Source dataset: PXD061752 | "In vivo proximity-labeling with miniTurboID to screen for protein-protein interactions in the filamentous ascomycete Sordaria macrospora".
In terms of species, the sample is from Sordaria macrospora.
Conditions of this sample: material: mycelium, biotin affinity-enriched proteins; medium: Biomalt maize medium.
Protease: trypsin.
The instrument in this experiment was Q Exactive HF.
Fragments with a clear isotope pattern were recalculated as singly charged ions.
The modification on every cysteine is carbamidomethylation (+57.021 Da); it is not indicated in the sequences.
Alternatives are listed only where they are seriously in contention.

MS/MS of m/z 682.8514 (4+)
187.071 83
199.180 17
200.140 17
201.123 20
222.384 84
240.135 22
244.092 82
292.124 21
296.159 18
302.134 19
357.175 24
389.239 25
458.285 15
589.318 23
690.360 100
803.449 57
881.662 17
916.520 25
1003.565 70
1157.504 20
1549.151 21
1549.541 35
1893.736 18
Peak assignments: 389.239 y3, 589.318 y5, 690.360 y6, 803.449 y7, 1003.565 y9, 187.071 b2, 1157.504 b10, 201.123 internal SI, 244.092 internal QD, 302.134 internal TEA, 357.175 internal ENI
Ranked matches:
- GEELKNQDENIDQLVSILTEALEK (0.90)
Molecular formula: C116H194N30O45 | Precursor mass error: -1.8 ppm | Matched intensity: 63% | From protein: Uncharacterized protein (SMACR_05559, A0A8S8ZTV1) | Location: 76-99 | Observed mass: 2727.376 Da